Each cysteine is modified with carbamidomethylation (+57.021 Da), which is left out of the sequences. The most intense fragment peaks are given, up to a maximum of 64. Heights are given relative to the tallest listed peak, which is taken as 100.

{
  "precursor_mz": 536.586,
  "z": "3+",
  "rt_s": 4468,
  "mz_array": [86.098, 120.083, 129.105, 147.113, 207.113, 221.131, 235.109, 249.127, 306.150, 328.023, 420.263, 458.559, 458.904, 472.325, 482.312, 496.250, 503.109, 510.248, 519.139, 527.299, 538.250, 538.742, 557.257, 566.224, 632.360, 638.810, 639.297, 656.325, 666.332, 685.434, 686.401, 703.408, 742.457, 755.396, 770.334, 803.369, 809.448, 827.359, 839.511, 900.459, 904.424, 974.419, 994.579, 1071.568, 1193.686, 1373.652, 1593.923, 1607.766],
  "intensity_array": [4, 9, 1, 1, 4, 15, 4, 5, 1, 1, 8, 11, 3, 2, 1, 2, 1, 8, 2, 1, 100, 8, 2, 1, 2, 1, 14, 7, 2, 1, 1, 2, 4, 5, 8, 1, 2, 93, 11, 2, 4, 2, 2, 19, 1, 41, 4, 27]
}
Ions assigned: 147.11 = y1 +K, 666.33 = y5, 803.37 = y6 +H, 904.42 = y7 +T, 638.81 = y11²⁺, 1373.65 = y12 +P, 458.56 = y12³⁺, 235.11 = b2 +FS, 207.11 = a2, 86.10 = immonium L/I, 120.08 = immonium F
Call: FSPGDSITHFEGWK
Assignment confidence: 90%
Theoretical neutral mass: 1606.7416 Da | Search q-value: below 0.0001 | From protein: RNA polymerase-associated protein RapA (rapA, Q3KGV8) | Protein positions: 57-70 | Measured neutral mass: 1606.736 Da | Residues whose order the peaks leave open: F1-S2, G4-I7, F10-W13

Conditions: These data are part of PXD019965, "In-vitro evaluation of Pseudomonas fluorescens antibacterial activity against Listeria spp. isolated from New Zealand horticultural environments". Species: Pseudomonas fluorescens. Sample conditions: material: cells; medium: BHI broth; time: 24 h growth; extract: whole-cell lysate, tryptic digest. The peptides result from digestion with trypsin. The instrument used was TripleTOF 6600.